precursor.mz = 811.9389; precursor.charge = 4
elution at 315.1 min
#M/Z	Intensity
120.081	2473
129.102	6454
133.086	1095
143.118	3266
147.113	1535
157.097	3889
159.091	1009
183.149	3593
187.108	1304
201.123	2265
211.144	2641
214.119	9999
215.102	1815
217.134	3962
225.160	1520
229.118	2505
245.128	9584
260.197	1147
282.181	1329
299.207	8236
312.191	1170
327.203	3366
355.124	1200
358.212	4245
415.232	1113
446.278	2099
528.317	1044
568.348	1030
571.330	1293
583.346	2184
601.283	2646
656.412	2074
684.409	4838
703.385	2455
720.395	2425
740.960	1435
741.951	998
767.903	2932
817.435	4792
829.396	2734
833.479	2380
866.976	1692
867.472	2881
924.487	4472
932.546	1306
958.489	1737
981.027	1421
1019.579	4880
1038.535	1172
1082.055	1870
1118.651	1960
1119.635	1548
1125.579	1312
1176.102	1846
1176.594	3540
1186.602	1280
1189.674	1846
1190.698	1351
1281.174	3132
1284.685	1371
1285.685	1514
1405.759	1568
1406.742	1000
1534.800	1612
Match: GVGLPFLPITSSDIDVVESEAVSVLHHWLK 0.99
PTMs: none | Elemental formula: C150H234N36O44 | Calculated mass: 3243.7180 Da | Precursor error: +2.6 ppm | Protein's organism: Homo sapiens | Residues whose order the peaks leave open: G1-V2, P5-F6, P8-I9, S19-E20
Labelled peaks: 147.113 y1+ +K, 260.197 y2+ +L, 446.278 y3+ +W, 720.395 y5+ +HH, 833.479 y6+ +L, 932.546 y7+ +V, 1019.579 y8+ +S, 1118.651 y9+ +V, 1189.674 y10+ +A, 1405.759 y12+ +SE, 703.385 y12++, 1534.800 y13+ +E, 767.903 y13++, 817.435 y14++ +V, 866.976 y15++ +V, 924.487 y16++ +D, 981.027 y17++ +I, 1038.535 y18++ +D, 1082.055 y19++ +S, 1125.579 y20++ +S, 1176.102 y21++ +T, 1281.174 y23++ +PI, 157.097 b2+ +GV, 214.119 b3+ +G, 327.203 b4+ +L, 571.330 b6+ +PF, 684.409 b7+ +L, 1284.685 b13+, 129.102 a2+, 299.207 a4+, 656.412 a7+, 183.149 LP-CO internal, 187.108 VS internal, 201.123 DI-CO internal, 211.144 LP internal, 215.102 DV internal, 217.134 PF-CO internal, 229.118 DI internal, 245.128 PF internal, 312.191 PIT internal, 358.212 LPF internal, 415.232 GLPF internal, 568.348 PFLPI internal, 601.283 PITSSD internal, 120.081 Imm-F, 159.091 Imm-W, 867.472 y15++ isotope, 1176.594 y21++ isotope, 1285.685 b13+ isotope

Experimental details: The sample comes from Homo sapiens. Conditions of this sample: material: ejaculated spermatozoa. The proteins were cleaved with trypsin. These are HCD spectra.